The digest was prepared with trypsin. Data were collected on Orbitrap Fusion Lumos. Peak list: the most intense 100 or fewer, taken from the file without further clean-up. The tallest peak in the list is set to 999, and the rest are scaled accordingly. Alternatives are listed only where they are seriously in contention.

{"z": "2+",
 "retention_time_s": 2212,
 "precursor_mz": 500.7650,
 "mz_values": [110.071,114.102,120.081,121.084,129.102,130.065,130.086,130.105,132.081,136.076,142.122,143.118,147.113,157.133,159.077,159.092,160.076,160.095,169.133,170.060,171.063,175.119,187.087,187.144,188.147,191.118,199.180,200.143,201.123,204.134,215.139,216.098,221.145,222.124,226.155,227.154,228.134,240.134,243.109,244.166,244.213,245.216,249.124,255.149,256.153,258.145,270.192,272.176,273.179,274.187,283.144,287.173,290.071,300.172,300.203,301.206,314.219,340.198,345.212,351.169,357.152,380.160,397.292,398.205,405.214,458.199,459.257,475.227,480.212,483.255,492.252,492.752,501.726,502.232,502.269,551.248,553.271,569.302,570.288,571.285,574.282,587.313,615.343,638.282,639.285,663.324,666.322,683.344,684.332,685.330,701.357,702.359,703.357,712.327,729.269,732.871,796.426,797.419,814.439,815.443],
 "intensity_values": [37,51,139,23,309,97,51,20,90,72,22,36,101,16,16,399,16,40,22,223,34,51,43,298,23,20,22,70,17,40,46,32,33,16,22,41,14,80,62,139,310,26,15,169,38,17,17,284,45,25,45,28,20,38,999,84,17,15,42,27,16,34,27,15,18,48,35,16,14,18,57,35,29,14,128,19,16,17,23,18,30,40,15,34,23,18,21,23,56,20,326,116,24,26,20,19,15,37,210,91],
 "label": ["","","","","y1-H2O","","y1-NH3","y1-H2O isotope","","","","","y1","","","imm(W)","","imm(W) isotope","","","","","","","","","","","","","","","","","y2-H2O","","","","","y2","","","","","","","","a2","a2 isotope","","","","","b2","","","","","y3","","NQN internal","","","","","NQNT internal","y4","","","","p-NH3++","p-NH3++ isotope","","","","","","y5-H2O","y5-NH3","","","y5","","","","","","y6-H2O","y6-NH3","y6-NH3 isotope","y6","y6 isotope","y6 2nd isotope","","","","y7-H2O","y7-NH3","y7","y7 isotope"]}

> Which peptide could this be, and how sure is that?
* WLNQNTPK, 99%

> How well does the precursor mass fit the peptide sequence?
Expected m/z 500.7642; deviation +1.7 ppm.

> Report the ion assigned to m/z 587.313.
It is y5 at m/z 587.313: the last 5 residues (QNTPK), charge 1+.

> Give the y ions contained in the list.
y1, y2, y3, y4, y5, y6 and y7.